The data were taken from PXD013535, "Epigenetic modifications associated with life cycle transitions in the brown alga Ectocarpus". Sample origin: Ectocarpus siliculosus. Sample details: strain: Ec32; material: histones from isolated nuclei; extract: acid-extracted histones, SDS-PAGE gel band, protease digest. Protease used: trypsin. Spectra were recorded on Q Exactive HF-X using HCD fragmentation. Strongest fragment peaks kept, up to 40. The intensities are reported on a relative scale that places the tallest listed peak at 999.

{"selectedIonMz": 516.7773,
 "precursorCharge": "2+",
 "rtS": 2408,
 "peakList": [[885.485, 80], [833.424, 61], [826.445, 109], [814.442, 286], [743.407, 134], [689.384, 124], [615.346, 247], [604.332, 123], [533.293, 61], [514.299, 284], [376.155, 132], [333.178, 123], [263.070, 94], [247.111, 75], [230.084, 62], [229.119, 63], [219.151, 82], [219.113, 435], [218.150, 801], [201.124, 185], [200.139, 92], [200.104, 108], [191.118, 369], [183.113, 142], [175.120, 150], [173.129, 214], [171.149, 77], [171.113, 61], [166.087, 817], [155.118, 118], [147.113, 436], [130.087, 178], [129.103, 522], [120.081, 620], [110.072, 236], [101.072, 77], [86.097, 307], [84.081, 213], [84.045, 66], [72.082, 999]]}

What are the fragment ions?
175.12 y1 +R; 514.30 y4 +PLE; 615.35 y5 +T; 743.41 y6 +Q; 814.44 y7 +A; 885.49 y8 +A; 219.11 b2 +FA; 191.12 a2; 84.05 imm(E-H2O); 86.10 imm(L/I); 101.07 imm(Q); 120.08 imm(F)

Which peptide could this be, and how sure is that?
FAAQTPLER, 99%